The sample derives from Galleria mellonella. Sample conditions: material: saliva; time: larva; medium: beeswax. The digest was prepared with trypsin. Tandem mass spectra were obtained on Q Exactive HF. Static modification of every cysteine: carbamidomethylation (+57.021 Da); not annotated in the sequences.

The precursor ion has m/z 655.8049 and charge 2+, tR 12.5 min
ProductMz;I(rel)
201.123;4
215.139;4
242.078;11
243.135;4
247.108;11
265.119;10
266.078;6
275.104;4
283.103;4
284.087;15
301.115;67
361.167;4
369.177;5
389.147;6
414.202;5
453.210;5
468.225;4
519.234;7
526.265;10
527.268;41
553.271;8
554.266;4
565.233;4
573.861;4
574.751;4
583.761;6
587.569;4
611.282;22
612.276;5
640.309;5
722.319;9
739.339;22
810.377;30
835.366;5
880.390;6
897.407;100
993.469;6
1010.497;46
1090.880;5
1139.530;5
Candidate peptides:
1. NGEISAQGTYDR (0.99)
Mods: none
Chemical formula: C53H83N17O22
Precursor mass error: +4.1 ppm
Matched intensity: 72%
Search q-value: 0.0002
Observed mass: 1309.595 Da
Order taken from the database: N1-G2, Y10-R12
Marked peaks:
y8: 897.407
b3: 301.115
y9: 1010.497
y7: 810.377
y6: 739.339
y5: 611.282
b3-NH3: 284.087
internal TY-H2O: 247.108
internal TY: 265.119
y6-NH3: 722.319
y8-NH3: 880.390
y9-NH3: 993.469
y3: 453.210
b4: 414.202
y10: 1139.530
b3-H2O: 283.103
y4: 554.266
internal EI-CO: 215.139
y6-H2O²⁺: 361.167
internal IS: 201.123
internal EI: 243.135